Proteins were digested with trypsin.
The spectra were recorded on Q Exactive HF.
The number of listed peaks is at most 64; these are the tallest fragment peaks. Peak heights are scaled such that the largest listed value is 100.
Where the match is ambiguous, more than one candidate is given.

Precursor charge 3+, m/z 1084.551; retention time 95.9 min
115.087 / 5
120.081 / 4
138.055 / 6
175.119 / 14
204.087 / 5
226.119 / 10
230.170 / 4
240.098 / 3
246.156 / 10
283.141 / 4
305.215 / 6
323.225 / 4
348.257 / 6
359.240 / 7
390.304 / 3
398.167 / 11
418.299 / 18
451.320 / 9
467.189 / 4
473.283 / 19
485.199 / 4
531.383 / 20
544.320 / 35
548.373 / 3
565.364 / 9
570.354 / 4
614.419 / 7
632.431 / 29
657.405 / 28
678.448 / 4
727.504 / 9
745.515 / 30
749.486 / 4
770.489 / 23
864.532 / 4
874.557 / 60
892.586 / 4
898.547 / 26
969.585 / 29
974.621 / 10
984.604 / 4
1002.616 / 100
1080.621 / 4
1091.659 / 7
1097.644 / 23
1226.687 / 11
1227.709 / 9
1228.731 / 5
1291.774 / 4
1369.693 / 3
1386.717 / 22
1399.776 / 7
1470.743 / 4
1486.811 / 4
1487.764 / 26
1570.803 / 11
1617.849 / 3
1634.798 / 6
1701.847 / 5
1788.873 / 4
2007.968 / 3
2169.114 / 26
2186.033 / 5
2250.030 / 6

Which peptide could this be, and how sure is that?
[TMTpro]-LLTLEQPQGDSMM[Oxidation]TC[Carbamidomethyl]EQAQLLANLAR
Confidence: fairly high

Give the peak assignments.
175.119 → y1
226.119 → int(QP)
246.156 → y2
283.141 → int(PQG)
305.215 → tag ion
359.240 → y3
390.304 → a1
398.167 → int(PQGD)
418.299 → b1
473.283 → y4
485.199 → int(PQGDS)
531.383 → b2
544.320 → y5
614.419 → b3-H2O
632.431 → b3
657.405 → y6
727.504 → b4-H2O
745.515 → b4
770.489 → y7
874.557 → b5
898.547 → y8
969.585 → y9
974.621 → a6
984.604 → b6-H2O
1002.616 → b6
1080.621 → y10-NH3
1097.644 → y10
1226.687 → y11
1369.693 → y12-NH3
1386.717 → y12
1399.776 → b10
1470.743 → y13-NH3
1486.811 → b11
1487.764 → y13
1570.803 → y14-CH4SO
1617.849 → b12
1634.798 → y14
1701.847 → y15-CH4SO
1788.873 → y16-CH4SO
2007.968 → b15-H2O
2186.033 → y20-CH4SO
2250.030 → y20

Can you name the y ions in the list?
y1, y2, y3, y4, y5, y6, y7, y8, y9, y10, y11, y12, y13, y14 and y20.